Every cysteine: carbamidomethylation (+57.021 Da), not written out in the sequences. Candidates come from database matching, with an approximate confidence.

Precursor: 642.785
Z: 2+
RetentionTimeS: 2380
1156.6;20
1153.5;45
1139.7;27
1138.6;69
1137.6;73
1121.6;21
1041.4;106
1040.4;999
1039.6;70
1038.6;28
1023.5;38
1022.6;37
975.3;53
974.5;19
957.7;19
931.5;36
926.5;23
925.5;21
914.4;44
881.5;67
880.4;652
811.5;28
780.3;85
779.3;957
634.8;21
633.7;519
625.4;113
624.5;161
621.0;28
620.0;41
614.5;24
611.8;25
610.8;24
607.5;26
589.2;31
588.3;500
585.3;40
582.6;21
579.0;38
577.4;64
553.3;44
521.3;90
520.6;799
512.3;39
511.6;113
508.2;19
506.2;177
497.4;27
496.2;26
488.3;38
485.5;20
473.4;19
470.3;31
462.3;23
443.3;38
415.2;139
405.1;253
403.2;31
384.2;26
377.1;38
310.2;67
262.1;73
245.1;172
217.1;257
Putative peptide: MICTPENEYK [high, 99%]
Elemental formula: C54H85N13O19S2 | Bond coverage: 6 of 9 | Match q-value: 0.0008 | Protein: tRNA uridine(34) hydroxylase (trhO, O31457) | Protein's organism: Bacillus subtilis | Observed mass: 1283.555 Da | Stretches of unproven order: P5-E6, N7-E8, Y9-K10
Matched peaks:
1040.4 → y8
779.3 → y6
520.6 → y8 2+
880.4 → y7
633.7 → prec-H2O 2+
217.1 → a2
405.1 → b3
506.2 → b4
245.1 → b2
511.6 → y8-H2O 2+
1041.4 → y8 iso1
780.3 → y6 iso1
310.2 → y2
881.5 → y7 iso1
577.4 → y9 2+
975.3 → b8
1153.5 → y9
553.3 → y4
585.3 → b5-H2O
488.3 → b4-H2O
377.1 → a3
1023.5 → y8-NH3

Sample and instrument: Biological source: Bacillus subtilis subsp. subtilis str. 168. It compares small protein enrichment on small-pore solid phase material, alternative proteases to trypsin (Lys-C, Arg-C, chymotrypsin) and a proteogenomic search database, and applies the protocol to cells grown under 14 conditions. Sample details: strain: 168 trp+; material: cells; extract: trypsin digest; method: LTQ Orbitrap Elite, CID. The digest was prepared with trypsin. Tandem mass spectra were obtained by CID. The fragment scans are low resolution (about ±0.5 m/z).